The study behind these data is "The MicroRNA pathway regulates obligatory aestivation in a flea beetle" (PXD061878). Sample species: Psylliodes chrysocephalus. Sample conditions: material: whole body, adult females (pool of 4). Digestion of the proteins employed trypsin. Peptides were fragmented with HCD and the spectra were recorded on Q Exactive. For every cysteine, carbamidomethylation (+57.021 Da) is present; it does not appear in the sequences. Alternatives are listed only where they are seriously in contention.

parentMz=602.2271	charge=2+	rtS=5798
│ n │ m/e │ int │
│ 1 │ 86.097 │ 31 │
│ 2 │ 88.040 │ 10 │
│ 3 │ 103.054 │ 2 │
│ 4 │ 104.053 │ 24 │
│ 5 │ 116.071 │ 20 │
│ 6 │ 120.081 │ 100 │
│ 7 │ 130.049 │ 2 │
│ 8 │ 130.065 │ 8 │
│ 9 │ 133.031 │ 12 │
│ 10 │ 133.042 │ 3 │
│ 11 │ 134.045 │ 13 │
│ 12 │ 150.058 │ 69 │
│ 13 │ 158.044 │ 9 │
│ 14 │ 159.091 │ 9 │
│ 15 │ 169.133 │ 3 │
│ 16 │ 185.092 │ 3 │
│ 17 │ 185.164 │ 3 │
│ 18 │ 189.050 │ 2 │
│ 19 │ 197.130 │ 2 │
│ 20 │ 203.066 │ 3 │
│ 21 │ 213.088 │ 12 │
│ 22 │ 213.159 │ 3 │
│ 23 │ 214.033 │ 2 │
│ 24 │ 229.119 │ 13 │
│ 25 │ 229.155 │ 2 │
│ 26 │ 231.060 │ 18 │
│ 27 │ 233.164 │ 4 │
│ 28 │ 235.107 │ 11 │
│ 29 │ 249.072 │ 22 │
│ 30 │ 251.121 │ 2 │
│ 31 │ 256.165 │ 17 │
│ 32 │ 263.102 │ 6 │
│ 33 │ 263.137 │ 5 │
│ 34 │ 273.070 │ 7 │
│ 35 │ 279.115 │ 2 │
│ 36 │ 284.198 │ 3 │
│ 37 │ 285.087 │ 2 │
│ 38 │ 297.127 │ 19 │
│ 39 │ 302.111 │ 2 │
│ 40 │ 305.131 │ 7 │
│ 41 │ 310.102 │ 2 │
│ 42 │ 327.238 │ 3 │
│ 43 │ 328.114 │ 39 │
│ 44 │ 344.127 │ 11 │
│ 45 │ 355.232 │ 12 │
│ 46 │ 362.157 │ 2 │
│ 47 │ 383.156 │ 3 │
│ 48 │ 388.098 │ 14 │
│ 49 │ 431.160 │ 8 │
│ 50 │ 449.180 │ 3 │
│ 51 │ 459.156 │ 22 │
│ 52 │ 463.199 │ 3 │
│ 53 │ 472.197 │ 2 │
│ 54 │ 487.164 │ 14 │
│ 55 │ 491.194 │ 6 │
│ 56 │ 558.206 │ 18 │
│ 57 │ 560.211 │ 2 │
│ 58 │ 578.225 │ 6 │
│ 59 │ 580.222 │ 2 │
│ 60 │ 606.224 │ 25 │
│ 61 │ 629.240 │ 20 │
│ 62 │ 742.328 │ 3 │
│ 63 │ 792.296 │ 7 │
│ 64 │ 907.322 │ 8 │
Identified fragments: 150.058 = y1+, 297.127 = y2+, 213.088 = b2+, 328.114 = b3+, 459.156 = b4+, 606.224 = b5+, 792.296 = b6+, 907.322 = b7+, 279.115 = y2-H2O+, 580.222 = y4-H2O+, 310.102 = b3-H2O+, 88.040 = a1+, 185.092 = a2+, 431.160 = a4+, 578.225 = a5+, 235.107 = int. DF-CO, 263.102 = int. DF, 302.111 = int. WD, 344.127 = int. PDM, 449.180 = int. FWD, 491.194 = int. PDMF, 104.053 = imm. M, 120.081 = imm. F, 159.091 = imm. W
Rank 1: DPDMFWDFM
P(correct): 99%
Modifications: none | Backbone bonds with an ion: 7 of 8 | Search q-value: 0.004 | Organism: Psylliodes chrysocephalus | Termini: one end was not made by the enzyme | Residues whose order the peaks leave open: D1-P2